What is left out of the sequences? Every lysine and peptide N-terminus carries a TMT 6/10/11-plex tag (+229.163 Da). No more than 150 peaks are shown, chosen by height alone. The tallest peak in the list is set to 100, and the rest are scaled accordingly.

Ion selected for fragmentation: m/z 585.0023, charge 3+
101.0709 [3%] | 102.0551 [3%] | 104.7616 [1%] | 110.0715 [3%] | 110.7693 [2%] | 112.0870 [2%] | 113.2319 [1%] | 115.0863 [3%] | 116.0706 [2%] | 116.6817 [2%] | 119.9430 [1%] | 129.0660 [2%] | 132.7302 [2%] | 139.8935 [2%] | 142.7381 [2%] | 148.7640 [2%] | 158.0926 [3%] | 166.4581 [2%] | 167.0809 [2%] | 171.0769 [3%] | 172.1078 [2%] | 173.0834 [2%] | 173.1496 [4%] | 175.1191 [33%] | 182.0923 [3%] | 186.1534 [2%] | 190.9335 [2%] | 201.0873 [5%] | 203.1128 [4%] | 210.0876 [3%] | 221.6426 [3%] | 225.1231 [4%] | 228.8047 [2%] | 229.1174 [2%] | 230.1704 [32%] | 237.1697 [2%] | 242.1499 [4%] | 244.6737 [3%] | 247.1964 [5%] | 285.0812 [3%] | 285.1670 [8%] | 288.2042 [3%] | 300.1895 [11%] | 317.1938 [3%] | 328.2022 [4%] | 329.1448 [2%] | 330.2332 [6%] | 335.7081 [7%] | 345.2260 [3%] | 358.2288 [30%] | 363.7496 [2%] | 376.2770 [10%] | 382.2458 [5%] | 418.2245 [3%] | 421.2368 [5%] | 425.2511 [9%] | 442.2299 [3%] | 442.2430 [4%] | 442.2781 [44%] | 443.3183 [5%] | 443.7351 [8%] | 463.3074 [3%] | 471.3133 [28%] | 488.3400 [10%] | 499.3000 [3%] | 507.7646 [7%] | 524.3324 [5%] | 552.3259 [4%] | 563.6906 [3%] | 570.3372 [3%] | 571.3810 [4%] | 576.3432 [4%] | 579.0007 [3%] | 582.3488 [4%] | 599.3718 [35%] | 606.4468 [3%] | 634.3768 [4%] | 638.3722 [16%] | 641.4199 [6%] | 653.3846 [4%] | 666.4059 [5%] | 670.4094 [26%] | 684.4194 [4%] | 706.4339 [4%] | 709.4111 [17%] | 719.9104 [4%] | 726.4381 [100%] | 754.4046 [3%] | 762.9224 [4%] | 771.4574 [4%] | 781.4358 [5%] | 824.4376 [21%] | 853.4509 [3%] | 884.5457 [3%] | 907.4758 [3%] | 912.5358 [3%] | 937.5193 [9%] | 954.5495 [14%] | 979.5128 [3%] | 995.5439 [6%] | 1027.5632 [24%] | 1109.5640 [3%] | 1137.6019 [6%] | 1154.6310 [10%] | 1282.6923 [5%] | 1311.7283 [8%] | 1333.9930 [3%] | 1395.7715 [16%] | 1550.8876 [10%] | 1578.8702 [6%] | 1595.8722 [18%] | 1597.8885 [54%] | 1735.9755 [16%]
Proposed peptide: QLQAELDAGRPGLR, probability 0.99
PTMs: only the fixed ones
Calculated monoisotopic mass: 1751.9845 Da
Backbone bonds with an ion: 12 of 13
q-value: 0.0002
Source protein: Sepiapterin reductase (SPR, A0A8C0SXV3)
Protein positions: 55-68
Order taken from the database: G9-R10
Marked peaks: y1 (175.1191), y2 (288.2042), y3 (345.2260), y4 (442.2781), y4(2+) (221.6426), y6(2+) (328.2022), y7 (726.4381), y8(2+) (421.2368), y9 (954.5495), y11 (1154.6310), y12 (1282.6923), y13 (1395.7715), b1 (358.2288), b2 (471.3133), b3 (599.3718), b4 (670.4094), b6 (912.5358), b7 (1027.5632), b10 (1311.7283), b13 (1578.8702), y1-17 (158.0926), y4-17 (425.2511), y6-17 (638.3722), y7-17 (709.4111), y8-17 (824.4376), y9-17 (937.5193), b3-17 (582.3488), b4-17 (653.3846), b5-18 (781.4358), b9-18 (1137.6019), a1 (330.2332), a2 (443.3183), a3 (571.3810), a6 (884.5457), a13 (1550.8876), p-18(3+) (579.0007), int AG (129.0660), int AE (201.0873), int LD (229.1174), int LQ (242.1499), int AGR (285.1670), int QAE (329.1448), int LQAE (442.2299), immonium Q (101.0709), immonium E (102.0551), immonium R-17 (112.0870), intact tag (230.1704)

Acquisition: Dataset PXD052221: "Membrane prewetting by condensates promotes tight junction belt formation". The sample material stems from Canis lupus familiaris. Digestion protease: trypsin. Run on Orbitrap Fusion Lumos.